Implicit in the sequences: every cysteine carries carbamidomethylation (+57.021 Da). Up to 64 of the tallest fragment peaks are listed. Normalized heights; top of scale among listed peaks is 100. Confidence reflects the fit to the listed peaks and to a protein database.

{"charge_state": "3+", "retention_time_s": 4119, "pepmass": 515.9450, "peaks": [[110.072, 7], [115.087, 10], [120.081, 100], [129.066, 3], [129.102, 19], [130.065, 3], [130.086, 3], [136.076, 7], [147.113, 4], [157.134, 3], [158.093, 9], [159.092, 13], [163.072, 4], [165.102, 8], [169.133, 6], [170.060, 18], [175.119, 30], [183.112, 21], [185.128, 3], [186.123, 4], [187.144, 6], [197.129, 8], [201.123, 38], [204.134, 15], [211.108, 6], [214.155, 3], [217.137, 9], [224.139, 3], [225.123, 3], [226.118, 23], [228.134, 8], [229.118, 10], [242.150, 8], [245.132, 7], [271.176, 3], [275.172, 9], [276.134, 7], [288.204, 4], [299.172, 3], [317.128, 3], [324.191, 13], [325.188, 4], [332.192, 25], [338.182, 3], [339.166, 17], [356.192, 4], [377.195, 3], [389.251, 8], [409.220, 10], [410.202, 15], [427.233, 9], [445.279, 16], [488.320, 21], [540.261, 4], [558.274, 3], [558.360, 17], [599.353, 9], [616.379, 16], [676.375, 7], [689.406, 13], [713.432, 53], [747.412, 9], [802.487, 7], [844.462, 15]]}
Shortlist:
1. QLNAMFQPQVTLR (prob. 0.99)
PTMs: none
Chemical formula: C68H112N20O19S
Monoisotopic mass: 1544.8133 Da
Precursor mass error: -0.1 ppm
Cleavages seen: 10 of 12
Explained peaks:
120.081 immonium F
713.432 y6
201.123 int(VT)
175.119 y1
226.118 int(QP)
183.112 int(VT-H2O)
488.320 y4
339.166 b3-NH3
616.379 y5
410.202 b4-NH3
409.220 b4-H2O
158.093 y1-NH3
599.353 y5-NH3
427.233 b4
389.251 y3
242.150 b2
228.134 int(LN)
276.134 int(FQ)
325.188 int(PQV)
186.123 y3-H2O^2
288.204 y2
540.261 b5-H2O
356.192 b3
299.172 int(LNA)
225.123 b2-NH3
317.128 int(NAM)
558.274 b5
338.182 b3-H2O
271.176 y2-NH3
214.155 a2
224.139 b2-H2O

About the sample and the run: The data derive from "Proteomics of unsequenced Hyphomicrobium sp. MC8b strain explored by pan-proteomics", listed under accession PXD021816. The analysed material came from Hyphomicrobium sp. MC8b. Protease for the digest: trypsin. The spectra were recorded on Q Exactive HF.